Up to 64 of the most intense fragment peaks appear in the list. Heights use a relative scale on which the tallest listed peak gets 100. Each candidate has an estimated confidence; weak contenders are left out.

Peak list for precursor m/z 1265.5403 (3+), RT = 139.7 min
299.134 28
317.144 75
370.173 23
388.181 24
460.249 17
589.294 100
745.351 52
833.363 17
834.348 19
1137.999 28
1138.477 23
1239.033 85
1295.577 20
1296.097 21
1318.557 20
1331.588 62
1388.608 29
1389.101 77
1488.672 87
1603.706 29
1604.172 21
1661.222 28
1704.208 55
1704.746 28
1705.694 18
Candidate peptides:
- SSAAASDNDSIDAISDLEEDANDGLVDRDEDEGVER, 90%
Chemical formula: C149H236N44O72
Precursor mass error: -4.4 ppm
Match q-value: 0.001
Protein match: GPN-loop GTPase 1 (NPA3, P47122)
Species: Saccharomyces cerevisiae
Precursor neutral mass: 3793.599 Da
Marked peaks: y4 = 460.249; y5 +E = 589.294; y7 +ED = 833.363; y13 = 1488.672; y14 +D = 1603.706; y20(2+) = 1137.999; y22(2+) +SD = 1239.033; y23(2+) +I = 1295.577; y25(2+) +DA = 1388.608; y31(2+) = 1704.208; b4 = 317.144; b5 +A = 388.181; b14 = 1318.557; b4-H2O = 299.134; b5-H2O = 370.173; y25(2+) iso1 = 1389.101

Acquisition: Species: Saccharomyces cerevisiae. Sample conditions: material: whole cell lysate, affinity pulldown eluate; medium: YPD; time: mid-exponential phase. Proteolysis was carried out with trypsin. Instrument of acquisition: Q Exactive.